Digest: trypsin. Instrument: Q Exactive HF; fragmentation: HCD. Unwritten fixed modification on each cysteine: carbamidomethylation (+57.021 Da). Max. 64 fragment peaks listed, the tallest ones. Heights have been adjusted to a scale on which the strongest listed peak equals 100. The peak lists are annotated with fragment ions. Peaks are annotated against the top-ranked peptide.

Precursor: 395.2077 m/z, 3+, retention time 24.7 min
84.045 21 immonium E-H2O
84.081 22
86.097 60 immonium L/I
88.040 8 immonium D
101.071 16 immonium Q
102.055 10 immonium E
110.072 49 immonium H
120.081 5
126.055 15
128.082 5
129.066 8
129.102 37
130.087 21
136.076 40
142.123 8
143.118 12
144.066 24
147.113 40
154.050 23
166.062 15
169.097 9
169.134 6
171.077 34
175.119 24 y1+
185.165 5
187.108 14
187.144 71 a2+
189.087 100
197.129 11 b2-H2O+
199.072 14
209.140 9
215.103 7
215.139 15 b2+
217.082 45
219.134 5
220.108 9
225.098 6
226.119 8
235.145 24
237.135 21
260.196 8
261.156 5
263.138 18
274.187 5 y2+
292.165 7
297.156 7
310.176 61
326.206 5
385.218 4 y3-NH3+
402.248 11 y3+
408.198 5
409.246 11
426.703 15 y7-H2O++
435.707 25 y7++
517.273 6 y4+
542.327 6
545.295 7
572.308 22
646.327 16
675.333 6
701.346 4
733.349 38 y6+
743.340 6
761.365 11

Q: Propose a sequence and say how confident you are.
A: TLVHSEDQVR [very strong]

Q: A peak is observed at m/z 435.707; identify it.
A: m/z 435.707 is identified as y7++, representing the last 7 residues (HSEDQVR), charge 2+.

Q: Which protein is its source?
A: K+/Cl-Cotransporter (kcc-1, S6FWN4, Caenorhabditis elegans), residues 831 to 840.